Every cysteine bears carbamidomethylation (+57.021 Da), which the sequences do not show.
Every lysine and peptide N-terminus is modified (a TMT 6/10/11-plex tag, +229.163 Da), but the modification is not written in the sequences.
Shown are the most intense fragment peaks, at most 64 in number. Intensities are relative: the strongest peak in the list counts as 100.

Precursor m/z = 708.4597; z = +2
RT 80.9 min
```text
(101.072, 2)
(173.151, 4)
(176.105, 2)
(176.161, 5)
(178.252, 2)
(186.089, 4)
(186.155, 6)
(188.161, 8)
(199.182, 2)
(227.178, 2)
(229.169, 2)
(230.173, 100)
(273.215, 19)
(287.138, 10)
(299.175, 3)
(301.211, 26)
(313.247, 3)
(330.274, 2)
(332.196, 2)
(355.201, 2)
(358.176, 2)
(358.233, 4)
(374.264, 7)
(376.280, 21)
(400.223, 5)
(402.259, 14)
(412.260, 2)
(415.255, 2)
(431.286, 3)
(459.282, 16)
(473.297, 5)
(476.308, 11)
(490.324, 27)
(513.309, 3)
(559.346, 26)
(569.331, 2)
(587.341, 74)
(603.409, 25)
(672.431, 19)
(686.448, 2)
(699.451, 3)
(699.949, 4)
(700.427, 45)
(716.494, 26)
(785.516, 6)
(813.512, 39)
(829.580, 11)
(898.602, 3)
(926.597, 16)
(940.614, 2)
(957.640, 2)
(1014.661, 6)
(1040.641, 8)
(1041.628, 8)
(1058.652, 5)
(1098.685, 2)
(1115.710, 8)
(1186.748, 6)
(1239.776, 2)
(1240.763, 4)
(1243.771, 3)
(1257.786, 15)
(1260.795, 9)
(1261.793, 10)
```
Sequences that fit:
- ATGQILLNK: very high, 99%
Modified residues: only the fixed ones; Chemical formula: C58[13C]8H116N14[15N]2O17; Precursor error: +9.5 ppm; Explained intensity: 83%; Cleavages seen: 8 of 8; From protein: Dihydropteroate synthase DHPS (Dhaf_2792, B8FX97); Protein's organism: Desulfitobacterium hafniense; Precursor neutral mass: 1414.905 Da; Cleavage: one end was not made by the enzyme; Residues the ladder does not order: none
Fragment assignments:
```text
(101.072, 2) "Q immonium"
(173.151, 4) "unknown"
(176.105, 2) "unknown"
(176.161, 5) "unknown"
(178.252, 2) "unknown"
(186.089, 4) "int(GQ)"
(186.155, 6) "unknown"
(188.161, 8) "unknown"
(199.182, 2) "int(IL-CO)"
(227.178, 2) "int(IL)"
(229.169, 2) "unknown"
(230.173, 100) "cleaved tag"
(273.215, 19) "a1"
(287.138, 10) "int(TGQ)"
(299.175, 3) "int(GQI)"
(301.211, 26) "b1"
(313.247, 3) "unknown"
(330.274, 2) "unknown"
(332.196, 2) "unknown"
(355.201, 2) "unknown"
(358.176, 2) "unknown"
(358.233, 4) "unknown"
(374.264, 7) "a2"
(376.280, 21) "y1"
(400.223, 5) "int(TGQI)"
(402.259, 14) "b2"
(412.260, 2) "int(GQIL)"
(415.255, 2) "unknown"
(431.286, 3) "a3"
(459.282, 16) "b3"
(473.297, 5) "y2-NH3"
(476.308, 11) "unknown"
(490.324, 27) "y2"
(513.309, 3) "unknown"
(559.346, 26) "a4"
(569.331, 2) "b4-H2O"
(587.341, 74) "b4"
(603.409, 25) "y3"
(672.431, 19) "a5"
(686.448, 2) "unknown"
(699.451, 3) "p-H2O 2+"
(699.949, 4) "p-NH3 2+"
(700.427, 45) "b5"
(716.494, 26) "y4"
(785.516, 6) "a6"
(813.512, 39) "b6"
(829.580, 11) "y5"
(898.602, 3) "a7"
(926.597, 16) "b7"
(940.614, 2) "y6-NH3"
(957.640, 2) "y6"
(1014.661, 6) "y7"
(1040.641, 8) "b8"
(1041.628, 8) "unknown"
(1058.652, 5) "unknown"
(1098.685, 2) "y8-NH3"
(1115.710, 8) "y8"
(1186.748, 6) "unknown"
(1239.776, 2) "unknown"
(1240.763, 4) "unknown"
(1243.771, 3) "unknown"
(1257.786, 15) "unknown"
(1260.795, 9) "unknown"
(1261.793, 10) "unknown"
```

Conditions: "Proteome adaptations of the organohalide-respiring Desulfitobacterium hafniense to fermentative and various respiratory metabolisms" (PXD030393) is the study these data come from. This sample is of Desulfitobacterium hafniense DCB-2 origin. Conditions of this sample: strain: DCB-2; material: cells; extract: OFF-Gel peptide fraction; fraction: 12. The digestion used trypsin. Instrument and fragmentation method: Orbitrap Fusion Lumos, HCD.